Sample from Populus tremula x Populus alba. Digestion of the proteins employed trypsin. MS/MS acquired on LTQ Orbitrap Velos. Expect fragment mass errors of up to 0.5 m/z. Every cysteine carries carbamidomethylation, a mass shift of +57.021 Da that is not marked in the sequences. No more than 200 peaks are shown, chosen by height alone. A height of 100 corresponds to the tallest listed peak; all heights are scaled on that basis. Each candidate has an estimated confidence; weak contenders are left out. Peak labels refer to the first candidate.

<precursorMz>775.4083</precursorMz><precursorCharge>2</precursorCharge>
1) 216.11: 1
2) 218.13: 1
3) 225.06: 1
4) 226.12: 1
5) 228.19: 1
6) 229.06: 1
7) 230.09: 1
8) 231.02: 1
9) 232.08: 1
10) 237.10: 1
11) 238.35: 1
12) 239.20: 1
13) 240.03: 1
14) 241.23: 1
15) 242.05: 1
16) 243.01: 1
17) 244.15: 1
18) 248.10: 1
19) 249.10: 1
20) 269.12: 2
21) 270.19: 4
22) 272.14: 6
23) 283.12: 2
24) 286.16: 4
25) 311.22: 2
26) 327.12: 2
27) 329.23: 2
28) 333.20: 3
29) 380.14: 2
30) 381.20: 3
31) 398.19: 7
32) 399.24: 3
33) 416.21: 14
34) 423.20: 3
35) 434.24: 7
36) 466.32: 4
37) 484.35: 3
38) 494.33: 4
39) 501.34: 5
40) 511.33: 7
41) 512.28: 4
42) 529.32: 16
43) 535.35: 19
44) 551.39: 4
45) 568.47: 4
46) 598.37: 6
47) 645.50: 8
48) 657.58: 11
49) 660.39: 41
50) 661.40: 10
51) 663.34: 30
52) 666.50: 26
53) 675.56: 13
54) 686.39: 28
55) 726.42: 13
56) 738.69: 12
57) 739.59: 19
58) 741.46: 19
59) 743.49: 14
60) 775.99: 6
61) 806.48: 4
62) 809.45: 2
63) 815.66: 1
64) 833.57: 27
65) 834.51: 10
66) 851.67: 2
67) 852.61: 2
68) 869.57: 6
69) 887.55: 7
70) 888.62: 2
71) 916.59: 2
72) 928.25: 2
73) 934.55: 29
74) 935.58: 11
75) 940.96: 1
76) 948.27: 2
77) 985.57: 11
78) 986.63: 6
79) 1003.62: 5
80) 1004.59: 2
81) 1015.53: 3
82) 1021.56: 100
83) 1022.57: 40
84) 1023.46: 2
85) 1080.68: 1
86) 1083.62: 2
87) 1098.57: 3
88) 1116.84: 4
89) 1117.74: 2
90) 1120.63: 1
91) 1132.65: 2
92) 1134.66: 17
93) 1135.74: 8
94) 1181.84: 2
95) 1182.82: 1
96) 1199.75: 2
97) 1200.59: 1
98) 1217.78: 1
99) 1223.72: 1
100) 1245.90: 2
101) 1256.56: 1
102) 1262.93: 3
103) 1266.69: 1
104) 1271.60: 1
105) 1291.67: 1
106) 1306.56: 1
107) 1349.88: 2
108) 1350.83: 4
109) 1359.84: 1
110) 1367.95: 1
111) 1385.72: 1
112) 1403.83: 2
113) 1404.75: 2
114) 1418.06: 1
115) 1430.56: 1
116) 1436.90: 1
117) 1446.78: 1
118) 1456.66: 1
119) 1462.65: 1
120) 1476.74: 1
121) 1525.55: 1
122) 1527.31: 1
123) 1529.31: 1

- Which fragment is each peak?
  y3 +GEK	333.20
y4 +T	434.24
y5 +T	535.35
y6 +Q	663.34
y8 +AV	833.57
y9 +T	934.55
y10 +S	1021.56
y11 +I	1134.66
y13^2+ +SQ	675.56
b4	416.21
b5 +I	529.32
b9	887.55
b10 +Q	1015.53
b14	1403.83
y10-18	1003.62
y13-18^2+	666.50
b3-18	270.19
b4-18	398.19
b6-18	598.37
b9-18	869.57
b11-18	1098.57
a5	501.34
y8 isotope	834.51
b9 isotope	888.62
y9 isotope	935.58
y10 isotope	1022.57
y11 isotope	1135.74
b14 isotope	1404.75

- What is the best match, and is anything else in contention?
  ISSQISTAVQTTGEK
Posterior probability: 99%

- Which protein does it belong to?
  Uncharacterized protein (D5086_002217, A0ACC4D150), residues 430 to 444.

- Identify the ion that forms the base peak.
  The ion at m/z 1021.56 is y10, corresponding to the last 10 residues (STAVQTTGEK), charge 1+.

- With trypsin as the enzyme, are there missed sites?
  No site was missed.

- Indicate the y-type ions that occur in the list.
  y3, y4, y5, y6, y8, y9, y10, y11 and y13.